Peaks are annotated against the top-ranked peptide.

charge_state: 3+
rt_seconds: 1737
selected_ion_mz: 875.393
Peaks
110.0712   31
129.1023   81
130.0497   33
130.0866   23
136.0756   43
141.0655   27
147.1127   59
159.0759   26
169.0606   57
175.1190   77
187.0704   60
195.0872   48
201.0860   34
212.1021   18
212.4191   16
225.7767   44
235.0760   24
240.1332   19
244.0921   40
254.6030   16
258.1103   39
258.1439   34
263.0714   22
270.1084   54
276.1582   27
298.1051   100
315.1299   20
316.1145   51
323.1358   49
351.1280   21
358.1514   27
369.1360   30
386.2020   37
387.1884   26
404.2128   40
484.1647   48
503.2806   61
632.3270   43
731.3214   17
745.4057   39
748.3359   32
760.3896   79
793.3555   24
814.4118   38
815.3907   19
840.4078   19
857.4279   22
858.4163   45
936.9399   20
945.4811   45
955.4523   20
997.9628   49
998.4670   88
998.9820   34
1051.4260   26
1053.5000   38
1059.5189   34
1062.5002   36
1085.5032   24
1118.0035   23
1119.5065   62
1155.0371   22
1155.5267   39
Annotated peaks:
147.1127	y(1)
276.1582	y(2)
404.2128	y(3)
503.2806	y(4)
632.3270	y(5)
745.4057	y(6)
945.4811	y(8)
1059.5189	y(9)
997.9628	y(17)^2
1119.5065	y(19)^2
1155.0371	y(20)^2
187.0704	b(2)
316.1145	b(3)
129.1023	y(1)-H2O
130.0866	y(1)-NH3
258.1439	y(2)-H2O
386.2020	y(3)-H2O
387.1884	y(3)-NH3
857.4279	y(7)-NH3
815.3907	y(14)-NH3^2
1053.5000	y(18)-NH3^2
169.0606	b(2)-H2O
298.1051	b(3)-H2O
369.1360	b(4)-H2O
484.1647	b(5)-H2O
159.0759	a(2)
201.0860	internal EA
244.0921	internal DQ
315.1299	internal ADQ
998.4670	y(17)^2 iso1
Possible identities:
* EGEADQSNFRDQSTNAELEVQEK	99%
Chemical formula: C106H166N32O46
Theoretical neutral mass: 2623.1634 Da
Intensity explained: 55%
Bond coverage: 12 of 22
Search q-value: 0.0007
Observed mass: 2623.157 Da
Stretches of unproven order: E1-G2, D5-Q6, S7-T14, A16-E17

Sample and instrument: The material is from Triticum aestivum. Conditions of this sample: material: protoplasts; genotype: transient expression of TaSGT1-GFP; treatment: bait TaSGT1-GFP; time: 16 h after transfection; extract: immunoprecipitation eluate. The proteins underwent trypsin digestion. Fragmentation = HCD.